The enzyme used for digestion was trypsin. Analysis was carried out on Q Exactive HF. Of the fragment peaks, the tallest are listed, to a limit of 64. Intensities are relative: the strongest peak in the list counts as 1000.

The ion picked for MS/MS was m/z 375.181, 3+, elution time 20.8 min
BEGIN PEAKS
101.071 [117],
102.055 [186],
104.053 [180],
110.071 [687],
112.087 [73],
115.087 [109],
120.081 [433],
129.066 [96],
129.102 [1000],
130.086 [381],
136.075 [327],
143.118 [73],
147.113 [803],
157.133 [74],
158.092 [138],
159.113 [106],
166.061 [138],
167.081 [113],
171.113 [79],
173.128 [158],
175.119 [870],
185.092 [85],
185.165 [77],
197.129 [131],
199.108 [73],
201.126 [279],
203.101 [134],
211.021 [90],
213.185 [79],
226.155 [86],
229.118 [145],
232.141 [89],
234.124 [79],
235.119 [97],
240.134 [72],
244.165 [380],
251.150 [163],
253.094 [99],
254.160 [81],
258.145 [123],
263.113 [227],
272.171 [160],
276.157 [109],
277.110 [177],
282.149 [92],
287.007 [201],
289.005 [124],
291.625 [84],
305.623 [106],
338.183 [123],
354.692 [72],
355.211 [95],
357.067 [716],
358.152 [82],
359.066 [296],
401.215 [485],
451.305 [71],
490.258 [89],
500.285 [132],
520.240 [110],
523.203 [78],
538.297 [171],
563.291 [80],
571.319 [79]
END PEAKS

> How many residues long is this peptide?
Residues: 9.

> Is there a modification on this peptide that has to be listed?
No modifications to list.

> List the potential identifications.
  DHYHGLPER (99%)

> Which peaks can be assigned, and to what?
y1+	175.119
y3+	401.215
y5+	571.319
y6++	354.692
b2+	253.094
b4++	277.110
b5++	305.623
y1-NH3+	158.092
int YHG	358.152
immonium E	102.055
immonium H	110.071
immonium R-NH3	112.087
immonium Y	136.075

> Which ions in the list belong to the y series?
y1, y3, y5 and y6.

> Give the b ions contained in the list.
b2, b4 and b5.